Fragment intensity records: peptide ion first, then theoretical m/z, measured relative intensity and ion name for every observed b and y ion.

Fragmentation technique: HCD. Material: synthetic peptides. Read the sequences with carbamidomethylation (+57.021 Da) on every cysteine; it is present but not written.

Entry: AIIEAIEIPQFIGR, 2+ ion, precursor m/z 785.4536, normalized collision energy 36
> (175.119,8) "y1"
> (185.128,43) "b2"
> (232.140,12) "y2"
> (298.213,16) "b3"
> (345.224,4) "y3"
> (427.255,20) "b4"
> (492.293,6) "y4"
> (498.292,19) "b5"
> (572.330,1) "y10²⁺"
> (611.376,4) "b6"
> (620.352,3) "y5"
> (717.404,100) "y6"
> (740.419,2) "b7"
> (830.488,35) "y7"
> (959.531,47) "y8"
> (1072.615,30) "y9"
> (1143.652,27) "y10"
> (1272.695,19) "y11"
> (1385.779,4) "y12"

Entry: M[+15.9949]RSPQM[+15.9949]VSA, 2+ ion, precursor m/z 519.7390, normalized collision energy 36
> (177.087,44) "y2"
> (244.618,1) "b4²⁺"
> (276.155,5) "y3"
> (304.144,6) "b2"
> (308.647,69) "b5²⁺"
> (382.165,55) "b6²⁺"
> (391.176,8) "b3"
> (423.191,2) "y4"
> (431.699,2) "b7²⁺"
> (475.215,2) "b8²⁺"
> (488.229,3) "b4"
> (616.287,100) "b5"
> (763.323,53) "b6"
> (862.391,7) "b7"

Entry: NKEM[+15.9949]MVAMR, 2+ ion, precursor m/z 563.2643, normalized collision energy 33
> (175.119,67) "y1"
> (243.145,47) "b2"
> (306.159,9) "y2"
> (372.188,39) "b3"
> (377.197,46) "y3"
> (476.265,33) "y4"
> (506.243,82) "y8²⁺"
> (519.223,6) "b4"
> (607.305,51) "y5"
> (749.332,6) "b6"
> (754.341,76) "y6"
> (883.383,100) "y7"
> (951.410,6) "b8"
> (1011.478,14) "y8"

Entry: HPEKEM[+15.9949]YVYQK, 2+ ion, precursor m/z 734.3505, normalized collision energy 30
> (147.113,14) "y1"
> (235.119,73) "b2"
> (275.171,16) "y2"
> (364.162,5) "b3"
> (438.235,33) "y3"
> (515.737,8) "b8²⁺"
> (661.298,5) "b10²⁺"
> (665.821,100) "y10²⁺"
> (700.366,8) "y5"
> (976.444,5) "y7"
> (1030.466,7) "b8"
> (1104.539,8) "y8"
> (1193.530,8) "b9"
> (1233.582,18) "y9"
> (1330.635,23) "y10"

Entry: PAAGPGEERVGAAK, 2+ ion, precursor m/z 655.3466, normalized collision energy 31
> (147.113,31) "y1"
> (169.097,89) "b2"
> (218.150,13) "y2"
> (240.134,66) "b3"
> (289.187,3) "y3"
> (297.156,51) "b4"
> (346.208,8) "y4"
> (394.208,4) "b5"
> (430.235,3) "y8²⁺"
> (445.277,3) "y5"
> (507.272,40) "y10²⁺"
> (535.783,51) "y11²⁺"
> (546.775,7) "b12²⁺"
> (571.302,100) "y12²⁺"
> (580.273,6) "b7"
> (582.294,21) "b13²⁺"
> (601.378,13) "y6"
> (606.820,56) "y13²⁺"
> (709.315,2) "b8"
> (730.421,16) "y7"
> (859.463,4) "y8"
> (865.416,6) "b9"
> (916.485,13) "y9"
> (1013.537,71) "y10"
> (1070.559,54) "y11"
> (1092.543,6) "b12"
> (1141.596,53) "y12"
> (1163.580,8) "b13"
> (1212.633,23) "y13"

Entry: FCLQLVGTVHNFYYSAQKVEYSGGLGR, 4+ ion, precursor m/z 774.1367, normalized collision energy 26
> (175.119,2) "y1"
> (232.140,2) "y2"
> (308.106,100) "b2"
> (402.246,2) "y4"
> (421.190,21) "b3"
> (459.267,8) "y5"
> (533.288,8) "y10²⁺"
> (546.299,11) "y6"
> (549.249,12) "b4"
> (578.303,2) "b10²⁺"
> (597.317,4) "y11²⁺"
> (632.836,2) "y12²⁺"
> (635.324,3) "b11²⁺"
> (662.333,11) "b5"
> (676.352,7) "y13²⁺"
> (692.669,9) "y18³⁺"
> (708.858,1) "b12²⁺"
> (709.363,17) "y7"
> (725.692,3) "y19³⁺"
> (757.884,8) "y14²⁺"
> (759.375,4) "y20³⁺"
> (761.401,7) "b6"
> (778.382,45) "y21³⁺"
> (811.405,39) "y22³⁺"
> (838.405,26) "y8"
> (839.415,20) "y15²⁺"
> (849.099,38) "y23³⁺"
> (850.083,24) "b21³⁺"
> (891.786,32) "y24³⁺"
> (912.949,6) "y16²⁺"
> (919.471,4) "b8"
> (929.480,65) "y25³⁺"
> (937.474,23) "y9"
> (969.971,8) "y17²⁺"
> (982.824,8) "y26³⁺"
> (1038.500,11) "y18²⁺"
> (1065.569,6) "y10"
> (1088.035,3) "y19²⁺"
> (1138.558,3) "y20²⁺"
> (1167.069,13) "y21²⁺"
> (1193.627,3) "y11"
> (1216.603,8) "y22²⁺"
> (1264.664,2) "y12"
> (1273.145,6) "y23²⁺"
> (1351.696,2) "y13"

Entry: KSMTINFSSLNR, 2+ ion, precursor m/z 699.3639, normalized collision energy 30
> (175.119,55) "y1"
> (216.134,14) "b2"
> (289.162,8) "y2"
> (347.175,16) "b3"
> (448.222,8) "b4"
> (489.278,14) "y4"
> (561.307,11) "b5"
> (576.310,34) "y5"
> (723.378,35) "y6"
> (837.421,100) "y7"
> (950.505,47) "y8"
> (1051.553,52) "y9"
> (1182.594,31) "y10"
> (1269.626,63) "y11"

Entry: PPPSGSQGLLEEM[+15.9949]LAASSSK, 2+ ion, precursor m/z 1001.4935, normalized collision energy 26
> (147.113,2) "y1"
> (195.113,9) "b2"
> (234.145,8) "y2"
> (321.177,10) "y3"
> (408.209,17) "y4"
> (436.219,2) "b5"
> (479.246,14) "y5"
> (523.251,2) "b6"
> (550.283,9) "y6"
> (810.403,3) "y8"
> (821.415,8) "b9"
> (904.441,55) "y18²⁺"
> (934.499,11) "b10"
> (939.445,8) "y9"
> (952.967,100) "y19²⁺"
> (1063.542,7) "b11"
> (1068.488,8) "y10"
> (1181.572,6) "y11"
> (1192.584,7) "b12"
> (1339.620,4) "b13"
> (1351.677,3) "y13"
> (1452.704,2) "b14"

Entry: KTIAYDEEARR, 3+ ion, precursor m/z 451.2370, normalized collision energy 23
> (175.119,1) "y1"
> (201.632,3) "y3²⁺"
> (230.150,3) "b2"
> (266.154,2) "y4²⁺"
> (330.675,13) "y5²⁺"
> (343.234,1) "b3"
> (402.257,1) "y3"
> (414.271,1) "b4"
> (469.720,3) "y7²⁺"
> (505.239,14) "y8²⁺"
> (531.300,1) "y4"
> (561.781,44) "y9²⁺"
> (577.334,1) "b5"
> (589.296,1) "b10²⁺"
> (612.304,100) "y10²⁺"
> (660.342,1) "y5"
> (692.361,4) "b6"
> (821.404,1) "b7"
> (950.447,1) "b8"

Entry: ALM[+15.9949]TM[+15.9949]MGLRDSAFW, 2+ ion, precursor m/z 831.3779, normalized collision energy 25
> (185.128,11) "b2"
> (205.097,48) "y1"
> (332.164,17) "b3"
> (352.166,100) "y2"
> (423.203,5) "y3"
> (433.212,8) "b4"
> (576.764,12) "b10²⁺"
> (580.247,14) "b5"
> (620.280,23) "b11²⁺"
> (655.799,47) "b12²⁺"
> (711.287,11) "b6"
> (729.333,40) "b13²⁺"
> (739.317,19) "y12²⁺"
> (768.309,5) "b7"
> (781.363,32) "y6"
> (795.859,2) "y13²⁺"
> (881.393,8) "b8"
> (894.447,8) "y7"
> (951.468,39) "y8"
> (1037.494,12) "b9"
> (1082.509,28) "y9"
> (1152.521,8) "b10"
> (1229.544,11) "y10"
> (1239.553,14) "b11"
> (1310.590,80) "b12"
> (1330.592,32) "y11"
> (1457.659,31) "b13"
> (1477.627,2) "y12"